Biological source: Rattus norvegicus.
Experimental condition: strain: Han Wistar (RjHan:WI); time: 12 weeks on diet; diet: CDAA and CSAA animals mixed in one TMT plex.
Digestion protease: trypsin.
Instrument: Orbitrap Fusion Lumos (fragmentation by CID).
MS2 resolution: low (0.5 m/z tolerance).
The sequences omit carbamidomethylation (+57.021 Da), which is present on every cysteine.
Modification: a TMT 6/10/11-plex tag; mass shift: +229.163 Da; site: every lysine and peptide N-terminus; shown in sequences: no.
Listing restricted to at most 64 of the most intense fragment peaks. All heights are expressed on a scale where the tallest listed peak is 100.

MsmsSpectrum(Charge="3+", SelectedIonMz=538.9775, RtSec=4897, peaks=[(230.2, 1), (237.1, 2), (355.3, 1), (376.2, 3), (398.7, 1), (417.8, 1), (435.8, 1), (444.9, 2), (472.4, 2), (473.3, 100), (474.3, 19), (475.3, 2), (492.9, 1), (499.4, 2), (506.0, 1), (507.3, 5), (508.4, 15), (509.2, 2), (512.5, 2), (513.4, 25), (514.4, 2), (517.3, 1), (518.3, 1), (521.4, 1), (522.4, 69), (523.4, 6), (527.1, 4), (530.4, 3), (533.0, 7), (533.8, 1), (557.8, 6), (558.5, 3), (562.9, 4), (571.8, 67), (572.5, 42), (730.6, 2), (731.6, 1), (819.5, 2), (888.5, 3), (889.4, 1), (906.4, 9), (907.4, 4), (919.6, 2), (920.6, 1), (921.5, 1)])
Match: SNLSSTSHVPK, probability 99%
Chemical formula: C64[13C]8H121N17[15N]2O22; Matched intensity: 82%; Protein match: Fatty acid synthase (Fasn, P12785); Taxon: Rattus norvegicus; Cleavage: one end was not made by the enzyme; Stretches of unproven order: S1-T6
Peak labels: y1 (376.2), b7-H2O²⁺ (444.9), y2 (473.3), y2 M+1 (474.3), b8-H2O²⁺ (513.4), b8²⁺ (522.4), p-H2O³⁺ (533.0), b9-H2O²⁺ (562.9), b9²⁺ (571.8), y3 (572.5), b6 (819.5), b7-H2O (888.5), b7 (906.4), b7 M+1 (907.4)